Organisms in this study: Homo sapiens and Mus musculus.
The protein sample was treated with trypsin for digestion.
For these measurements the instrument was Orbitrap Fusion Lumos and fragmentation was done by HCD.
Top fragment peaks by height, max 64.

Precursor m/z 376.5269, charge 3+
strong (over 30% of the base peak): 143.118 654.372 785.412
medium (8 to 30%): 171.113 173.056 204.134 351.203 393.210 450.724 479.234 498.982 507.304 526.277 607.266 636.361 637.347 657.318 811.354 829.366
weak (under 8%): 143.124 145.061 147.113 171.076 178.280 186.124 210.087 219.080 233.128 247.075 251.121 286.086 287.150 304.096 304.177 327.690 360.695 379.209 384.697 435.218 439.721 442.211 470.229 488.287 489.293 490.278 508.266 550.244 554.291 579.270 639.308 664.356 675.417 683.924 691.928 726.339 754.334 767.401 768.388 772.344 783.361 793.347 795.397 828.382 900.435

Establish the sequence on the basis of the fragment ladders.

A neutral mass of 1126.559 Da follows from the precursor at m/z 376.5269 with charge 3+.

From a start of water plus a proton (19.018), the y ions read from the C-terminal end:
y1 147.113: +128.095 = K
y2 204.134: +57.021 = G
y3 351.203: +147.069 = F
y4 507.304: +156.101 = R
y5 654.372: +147.068 = F
y6 785.412: +131.040 = M
y7 900.435: +115.023 = D
Interval from the last y ion to the full peptide (MH+): 227.13 = a gap consistent with A + R, or L/I + N, or Q + V

Combined: {227.13}DMFRFGK. These steps give only the mass of each gap.

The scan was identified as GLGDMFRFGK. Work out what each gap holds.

227.13 = GLG (calculated 227.127)
Peptide mass: 1126.559 Da (calculated).

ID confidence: 99%
Interpreted peaks: 147.11 -> y1, 204.13 -> y2, 351.20 -> y3, 507.30 -> y4, 654.37 -> y5, 327.69 -> y5++, 785.41 -> y6, 393.21 -> y6++, 900.44 -> y7, 450.72 -> y7++, 479.23 -> y8++, 171.11 -> b2, 186.12 -> y2-H2O, 489.29 -> y4-H2O, 490.28 -> y4-NH3, 637.35 -> y5-NH3, 768.39 -> y6-NH3, 384.70 -> y6-NH3++, 442.21 -> y7-NH3++, 470.23 -> y8-H2O++, 143.12 -> a2, 145.06 -> int(GD-CO), 173.06 -> int(GD), 219.08 -> int(DM-CO), 247.08 -> int(DM), 304.10 -> int(GDM), 304.18 -> int(FR), 435.22 -> int(MFR), 508.27 -> int(FRFG), 550.24 -> int(DMFR)